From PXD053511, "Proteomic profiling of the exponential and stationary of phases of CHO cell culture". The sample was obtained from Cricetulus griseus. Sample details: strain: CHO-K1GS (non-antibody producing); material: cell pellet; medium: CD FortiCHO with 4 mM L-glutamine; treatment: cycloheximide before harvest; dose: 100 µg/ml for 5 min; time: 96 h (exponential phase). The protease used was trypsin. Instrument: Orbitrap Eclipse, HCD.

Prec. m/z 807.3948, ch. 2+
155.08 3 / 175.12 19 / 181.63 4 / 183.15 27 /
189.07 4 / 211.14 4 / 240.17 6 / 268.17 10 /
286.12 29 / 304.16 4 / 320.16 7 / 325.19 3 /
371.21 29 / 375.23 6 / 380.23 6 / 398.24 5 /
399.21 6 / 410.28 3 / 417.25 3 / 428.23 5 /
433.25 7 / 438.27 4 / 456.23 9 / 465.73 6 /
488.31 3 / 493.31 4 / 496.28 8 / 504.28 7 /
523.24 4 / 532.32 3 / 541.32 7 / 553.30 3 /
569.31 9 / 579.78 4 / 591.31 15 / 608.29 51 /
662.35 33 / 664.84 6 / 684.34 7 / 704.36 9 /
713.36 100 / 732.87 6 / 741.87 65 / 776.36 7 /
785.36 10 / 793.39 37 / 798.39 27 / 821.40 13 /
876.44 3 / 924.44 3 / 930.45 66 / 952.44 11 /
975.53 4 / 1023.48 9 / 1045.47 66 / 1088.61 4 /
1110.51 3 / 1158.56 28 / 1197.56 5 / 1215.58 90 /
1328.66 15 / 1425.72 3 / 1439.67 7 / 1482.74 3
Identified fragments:
mz,ion
155.08,int. GP
175.12,y(1)+
183.15,int. PI-CO
189.07,b(2)+
211.14,int. PI
268.17,int. GPI
286.12,b(3)+
304.16,y(2)+
325.19,int. GPIG
371.21,a(4)+
399.21,b(4)+
417.25,y(3)+
428.23,a(5)+
456.23,b(5)+
465.73,y(8)++
496.28,int. PIGLD
504.28,y(4)+
523.24,y(9)++
541.32,a(6)+
569.31,b(6)+
579.78,y(10)++
591.31,y(5)+
608.29,y(11)++
662.35,y(6)+
664.84,y(12)++
684.34,b(7)+
704.36,y(13)-H2O++
713.36,y(13)++
732.87,y(14)-H2O++
741.87,y(14)++
776.36,y(7)-NH3+
793.39,y(7)+
798.39,prec-H2O++
821.40,b(8)+
924.44,a(9)+
930.45,y(8)+
952.44,b(9)+
1023.48,b(10)+
1045.47,y(9)+
1110.51,b(11)+
1158.56,y(10)+
1215.58,y(11)+
1328.66,y(12)+
1425.72,y(13)+
1439.67,b(14)+
1482.74,y(14)+
Top hit: MGPIGLDHMASSIER
Confidence in the match: 85%
Alternative assignments: MGPLGLDHMASSIER 15%
I/L variants: identical fragment masses.
Modified residues: none | Chemical formula: C67H112N20O22S2 | Mass error: +3.0 ppm | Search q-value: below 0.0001